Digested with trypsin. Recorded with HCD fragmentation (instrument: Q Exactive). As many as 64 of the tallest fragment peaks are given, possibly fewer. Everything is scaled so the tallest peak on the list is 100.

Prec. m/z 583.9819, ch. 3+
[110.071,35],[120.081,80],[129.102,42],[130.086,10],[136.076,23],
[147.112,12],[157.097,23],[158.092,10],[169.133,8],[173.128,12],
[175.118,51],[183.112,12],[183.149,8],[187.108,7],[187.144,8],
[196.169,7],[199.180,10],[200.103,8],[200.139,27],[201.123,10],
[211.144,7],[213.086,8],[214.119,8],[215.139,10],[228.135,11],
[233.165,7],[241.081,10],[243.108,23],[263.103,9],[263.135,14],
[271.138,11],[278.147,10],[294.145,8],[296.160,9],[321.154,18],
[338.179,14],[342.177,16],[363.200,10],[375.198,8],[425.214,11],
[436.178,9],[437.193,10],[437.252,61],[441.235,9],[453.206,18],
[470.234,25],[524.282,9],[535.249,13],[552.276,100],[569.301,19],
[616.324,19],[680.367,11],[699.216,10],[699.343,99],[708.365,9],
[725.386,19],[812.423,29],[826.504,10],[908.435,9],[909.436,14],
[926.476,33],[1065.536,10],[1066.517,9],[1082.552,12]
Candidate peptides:
- VGANQVVGVNLFDVYR [99%]
Elemental formula: C79H124N22O23 | Error: +1.7 ppm | Bonds covered: 14 of 15 | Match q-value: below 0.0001 | Observed mass: 1748.924 Da | Residues whose order the peaks leave open: V1-G2
Peaks accounted for: 120.081 imm(F) | 129.102 a2 | 136.076 imm(Y) | 157.097 b2 | 158.092 y1-NH3 | 175.118 y1 | 200.139 a3 | 214.119 int VN | 228.135 b3 | 243.108 int NQ | 263.103 int FD | 271.138 int GVN | 321.154 y2-NH3 | 338.179 y2 | 342.177 b4 | 375.198 int NLF | 437.252 y3 | 453.206 b5-NH3 | 470.234 b5 | 535.249 y4-NH3 | 552.276 y4 | 569.301 b6 | 699.343 y5 | 708.365 b8-NH3 | 725.386 b8 | 812.423 y6 | 909.436 y7-NH3 | 926.476 y7 | 1065.536 y9-NH3 | 1082.552 y9